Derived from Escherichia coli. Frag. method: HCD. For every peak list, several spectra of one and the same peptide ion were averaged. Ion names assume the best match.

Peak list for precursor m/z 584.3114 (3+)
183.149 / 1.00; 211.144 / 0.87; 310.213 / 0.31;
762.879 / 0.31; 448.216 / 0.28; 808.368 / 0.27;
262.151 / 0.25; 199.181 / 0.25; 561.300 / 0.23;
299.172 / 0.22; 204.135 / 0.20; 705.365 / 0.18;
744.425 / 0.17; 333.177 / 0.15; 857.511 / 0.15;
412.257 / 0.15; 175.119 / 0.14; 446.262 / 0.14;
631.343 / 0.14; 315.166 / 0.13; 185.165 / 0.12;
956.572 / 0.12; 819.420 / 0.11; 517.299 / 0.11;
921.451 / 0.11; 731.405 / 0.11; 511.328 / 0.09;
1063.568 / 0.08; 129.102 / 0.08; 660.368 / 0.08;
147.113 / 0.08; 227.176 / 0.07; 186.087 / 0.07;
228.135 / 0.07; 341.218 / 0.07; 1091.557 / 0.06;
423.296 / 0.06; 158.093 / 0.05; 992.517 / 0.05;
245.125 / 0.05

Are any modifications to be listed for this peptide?
Yes. To be listed: a sodium ion in place of a proton on E6.

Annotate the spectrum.
175.12: y_1 +R, 262.15: y_2 +S, 448.22: y_4 +GE, 561.30: y_5 +L, 660.37: y_6 +V, 731.41: y_7 +A, 705.37: y_13²⁺, 762.88: y_14²⁺ +D, 819.42: y_15²⁺ +L, 227.18: b_2 +LL, 808.37: b_7, 921.45: b_8 +I, 1091.56: b_10 +VA, 158.09: y_1-NH3, 245.13: y_2-NH3, 199.18: a_2, 1063.57: a_10, 341.22: int. AVLG

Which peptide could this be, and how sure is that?
LLDSLEDIVAVLGESR, carrying a sodium ion in place of a proton (+21.982 Da) at an undetermined site
Confidence: confident, 99%

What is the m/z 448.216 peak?
The signal at m/z 448.216 corresponds to y_4, namely the last 4 residues (GESR), charge 1+.

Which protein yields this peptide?
Ribosomal RNA small subunit methyltransferase I (rsmI, P67087), residues 175 to 190.

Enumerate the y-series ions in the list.
y1, y2, y4, y5, y6, y7, y13, y14 and y15.

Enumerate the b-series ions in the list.
b2, b7, b8 and b10.